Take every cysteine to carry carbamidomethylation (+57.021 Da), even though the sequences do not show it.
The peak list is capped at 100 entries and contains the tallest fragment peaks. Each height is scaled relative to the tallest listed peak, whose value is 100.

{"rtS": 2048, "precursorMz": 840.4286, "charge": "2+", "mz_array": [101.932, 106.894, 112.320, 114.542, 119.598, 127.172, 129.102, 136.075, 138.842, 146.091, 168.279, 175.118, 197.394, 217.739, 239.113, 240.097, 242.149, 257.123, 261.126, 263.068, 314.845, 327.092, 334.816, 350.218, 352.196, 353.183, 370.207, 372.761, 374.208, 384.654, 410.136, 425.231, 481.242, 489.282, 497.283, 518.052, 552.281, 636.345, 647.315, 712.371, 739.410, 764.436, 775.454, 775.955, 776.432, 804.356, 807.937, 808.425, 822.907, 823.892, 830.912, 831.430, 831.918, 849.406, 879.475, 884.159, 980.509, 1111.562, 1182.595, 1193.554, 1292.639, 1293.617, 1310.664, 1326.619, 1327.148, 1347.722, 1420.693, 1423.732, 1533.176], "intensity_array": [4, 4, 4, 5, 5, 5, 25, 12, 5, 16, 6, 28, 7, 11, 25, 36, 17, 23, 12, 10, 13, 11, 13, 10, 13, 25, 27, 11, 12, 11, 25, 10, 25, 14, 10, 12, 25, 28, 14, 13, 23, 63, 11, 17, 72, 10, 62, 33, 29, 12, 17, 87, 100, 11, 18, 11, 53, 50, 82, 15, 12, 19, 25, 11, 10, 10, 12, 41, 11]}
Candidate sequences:
- QQLQAMTDKFSNLR (99%)
Molecular formula: C71H118N22O23S
Precursor mass error: -2.0 ppm
Share of listed intensity explained: 57%
Backbone bonds with an ion: 10 of 13
Neutral mass: 1678.843 Da
Marked peaks:
m/z 831.918: p-NH3++
m/z 831.430: p-H2O++
m/z 1182.595: y10+
m/z 764.436: y6+
m/z 980.509: y8+
m/z 1111.562: y9+
m/z 1423.732: y12+
m/z 240.097: b2-NH3+
m/z 636.345: y5+
m/z 175.118: y1+
m/z 370.207: b3+
m/z 239.113: b2-H2O+
m/z 552.281: b5-NH3+
m/z 353.183: b3-NH3+
m/z 1310.664: y11+
m/z 481.242: b4-NH3+
m/z 257.123: b2+
m/z 1293.617: y11-NH3+
m/z 879.475: y7+
m/z 242.149: int. QL
m/z 489.282: y4+
m/z 647.315: y11-NH3++
m/z 352.196: b3-H2O+
m/z 712.371: y12++
m/z 1292.639: y11-H2O+

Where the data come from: Experimental condition: run type: standard. Peptide fragmentation: HCD. Material: synthetic peptides.